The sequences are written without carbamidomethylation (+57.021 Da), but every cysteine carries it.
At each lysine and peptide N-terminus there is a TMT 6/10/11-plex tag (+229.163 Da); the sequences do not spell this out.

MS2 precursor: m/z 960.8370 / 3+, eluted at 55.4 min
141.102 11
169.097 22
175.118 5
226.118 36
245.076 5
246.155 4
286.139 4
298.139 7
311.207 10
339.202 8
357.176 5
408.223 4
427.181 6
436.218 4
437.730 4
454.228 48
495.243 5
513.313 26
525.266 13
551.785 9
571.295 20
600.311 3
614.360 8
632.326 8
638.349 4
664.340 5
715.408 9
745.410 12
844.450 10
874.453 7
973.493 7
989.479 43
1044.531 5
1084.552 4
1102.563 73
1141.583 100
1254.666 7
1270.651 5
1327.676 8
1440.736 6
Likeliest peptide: CELLEDLPAGIDALPAEETTPGLAR (99%)
PTMs: only the fixed ones; Chemical formula: C122[13C]4H207N30[15N]O43S; Precursor error: +3.6 ppm; Backbone bonds with an ion: 17 of 24; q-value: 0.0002; Species: Oceanidesulfovibrio marinus
Peak assignments: {"y1 +R": 175.118, "y2 +A": 246.155, "y5 +PGL": 513.313, "y6 +T": 614.360, "y7 +T": 715.408, "y8 +E": 844.450, "y9 +E": 973.493, "y10 +A": 1044.531, "y11 +P": 1141.583, "y11++": 571.295, "y12 +L": 1254.666, "b3 +CEL": 632.326, "b4 +L": 745.410, "b5 +E": 874.453, "b6 +D": 989.479, "b7 +L": 1102.563, "b9 +PA": 1270.651, "b10 +G": 1327.676, "b7-H2O": 1084.552, "precursor++": 1440.736, "int(PA-CO)": 141.102, "int(PA)": 169.097, "int(PAG)": 226.118, "int(ED)": 245.076, "int(GID)": 286.139, "int(PAE)": 298.139, "int(LPAG)": 339.202, "int(AGID)": 357.176, "int(PAEE)": 427.181, "int(PAGID)": 454.228, "int(PAGIDA)": 525.266}

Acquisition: Taxonomy: Oceanidesulfovibrio marinus. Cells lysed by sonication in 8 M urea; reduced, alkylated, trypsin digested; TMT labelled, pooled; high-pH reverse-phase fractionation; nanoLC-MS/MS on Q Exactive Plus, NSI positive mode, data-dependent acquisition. Protease for the digest: trypsin. Peptides were fragmented with HCD and the spectra were recorded on Q Exactive Plus.